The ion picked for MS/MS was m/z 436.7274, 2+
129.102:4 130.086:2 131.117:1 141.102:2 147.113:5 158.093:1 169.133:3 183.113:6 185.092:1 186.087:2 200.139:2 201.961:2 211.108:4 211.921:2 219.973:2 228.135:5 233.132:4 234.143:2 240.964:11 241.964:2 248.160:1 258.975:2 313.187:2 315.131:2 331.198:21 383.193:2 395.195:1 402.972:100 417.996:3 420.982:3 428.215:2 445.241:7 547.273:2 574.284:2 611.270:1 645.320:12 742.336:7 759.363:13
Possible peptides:
1. INAENPSK (99%)
PTMs: none; Precursor error: +0.3 ppm; Intensity explained: 37%; Cleavages seen: 7 of 7; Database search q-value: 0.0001; Protein match: Biotin carboxylase 1 (accC1, P49787); Position in protein: 340-347; Residues whose order the peaks leave open: none
Peaks accounted for: 129.102 (y1-H2O) | 130.086 (y1-NH3) | 147.113 (y1) | 200.139 (a2) | 211.108 (b2-NH3) | 228.135 (b2) | 234.143 (y2) | 313.187 (y3-H2O) | 315.131 (int. NAE) | 331.198 (y3) | 428.215 (b4) | 445.241 (y4) | 574.284 (y5) | 645.320 (y6) | 742.336 (y7-NH3) | 759.363 (y7)

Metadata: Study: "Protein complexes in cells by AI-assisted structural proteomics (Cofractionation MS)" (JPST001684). Sample species: Bacillus subtilis subsp. subtilis str. 168. Experimental condition: strain: 168. Proteins were cut into peptides with trypsin. Measurements were performed with Q Exactive as the instrument.